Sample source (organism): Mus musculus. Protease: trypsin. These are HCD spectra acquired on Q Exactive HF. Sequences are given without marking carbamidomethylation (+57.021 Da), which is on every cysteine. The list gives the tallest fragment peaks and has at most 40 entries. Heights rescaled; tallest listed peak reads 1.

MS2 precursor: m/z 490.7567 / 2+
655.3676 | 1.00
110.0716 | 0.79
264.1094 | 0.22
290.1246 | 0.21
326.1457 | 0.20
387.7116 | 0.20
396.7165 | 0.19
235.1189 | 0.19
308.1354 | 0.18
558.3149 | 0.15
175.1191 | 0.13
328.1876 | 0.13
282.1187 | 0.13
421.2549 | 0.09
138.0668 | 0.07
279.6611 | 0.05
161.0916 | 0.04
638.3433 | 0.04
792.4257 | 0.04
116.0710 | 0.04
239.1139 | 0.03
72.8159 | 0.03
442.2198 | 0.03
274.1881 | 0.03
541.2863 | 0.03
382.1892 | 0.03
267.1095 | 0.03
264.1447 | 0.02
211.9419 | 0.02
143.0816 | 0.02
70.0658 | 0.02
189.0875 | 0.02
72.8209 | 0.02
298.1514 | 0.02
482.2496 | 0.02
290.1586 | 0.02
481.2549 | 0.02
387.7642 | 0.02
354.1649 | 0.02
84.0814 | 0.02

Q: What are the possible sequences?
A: STHPHFVR [secure]

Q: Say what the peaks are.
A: [(655.3676, "y(5)"), (110.0716, "immonium H"), (326.1457, "b(3)"), (396.7165, "y(6)²⁺"), (235.1189, "internal HP"), (308.1354, "b(3)-H2O"), (558.3149, "y(4)"), (175.1191, "y(1)"), (328.1876, "y(5)²⁺"), (421.2549, "y(3)"), (279.6611, "y(4)²⁺"), (161.0916, "a(2)"), (638.3433, "y(5)-NH3"), (792.4257, "y(6)"), (239.1139, "internal TH"), (274.1881, "y(2)"), (541.2863, "y(4)-NH3"), (382.1892, "internal PHF"), (70.0658, "immonium P"), (189.0875, "b(2)"), (298.1514, "a(3)"), (481.2549, "internal PHFV"), (354.1649, "b(6)²⁺")]